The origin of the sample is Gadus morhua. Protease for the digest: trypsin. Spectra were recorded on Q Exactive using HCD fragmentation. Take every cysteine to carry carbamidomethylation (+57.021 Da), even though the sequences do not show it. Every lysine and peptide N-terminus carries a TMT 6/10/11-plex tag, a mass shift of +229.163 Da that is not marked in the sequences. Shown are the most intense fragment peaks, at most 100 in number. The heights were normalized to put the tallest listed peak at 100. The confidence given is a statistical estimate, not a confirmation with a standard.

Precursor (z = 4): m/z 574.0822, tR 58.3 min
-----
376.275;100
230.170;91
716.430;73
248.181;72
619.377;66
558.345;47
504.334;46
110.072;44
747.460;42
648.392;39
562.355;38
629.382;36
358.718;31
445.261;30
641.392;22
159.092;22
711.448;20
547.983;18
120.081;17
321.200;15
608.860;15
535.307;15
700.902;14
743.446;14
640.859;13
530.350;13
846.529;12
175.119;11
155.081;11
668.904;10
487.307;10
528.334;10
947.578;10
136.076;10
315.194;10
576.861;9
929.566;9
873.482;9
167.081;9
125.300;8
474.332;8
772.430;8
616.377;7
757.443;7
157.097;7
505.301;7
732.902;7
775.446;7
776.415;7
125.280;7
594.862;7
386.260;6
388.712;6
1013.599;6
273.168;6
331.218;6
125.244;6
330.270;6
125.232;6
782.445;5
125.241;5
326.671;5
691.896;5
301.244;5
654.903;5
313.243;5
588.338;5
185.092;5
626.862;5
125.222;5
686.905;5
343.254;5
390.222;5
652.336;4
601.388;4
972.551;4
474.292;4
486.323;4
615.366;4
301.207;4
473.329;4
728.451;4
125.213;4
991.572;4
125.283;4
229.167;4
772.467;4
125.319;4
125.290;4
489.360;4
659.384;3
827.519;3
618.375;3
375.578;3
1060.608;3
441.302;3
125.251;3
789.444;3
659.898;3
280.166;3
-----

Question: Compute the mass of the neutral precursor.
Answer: The m/z less the proton mass (1.00728), all multiplied by 4, is 2292.300 Da.

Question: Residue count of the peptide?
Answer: 14 residues in total.

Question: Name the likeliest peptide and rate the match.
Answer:
1. TNLAM(+15.99)M(+15.99)KPSLPGWK (almost certain, 99%)

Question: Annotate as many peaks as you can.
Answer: imm(W) at 159.092, intact tag at 230.170, y2-NH3(2+) at 273.168, b1 at 331.218, y4(2+) at 358.718, y1 at 376.275, b2 at 445.261, a3 at 530.350, b3 at 558.345, y2 at 562.355, a4 at 601.388, y3 at 619.377, b4 at 629.382, b7(2+) at 640.859, internal M(+15.99)M(+15.99)K at 652.336, y4 at 716.430, b9(2+) at 732.902, b5 at 776.415, b10(2+) at 789.444, y7 at 1013.599

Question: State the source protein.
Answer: phosphoenolpyruvate carboxykinase (GTP) (A0A8C5AM35), residues 307 to 320 (shared; other genes: 3).

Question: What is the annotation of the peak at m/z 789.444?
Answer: The signal at m/z 789.444 corresponds to b10(2+), namely the first 10 residues (TNLAMMKPSL), charge 2+.

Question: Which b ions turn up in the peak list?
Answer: b1, b2, b3, b4, b5, b7, b9 and b10.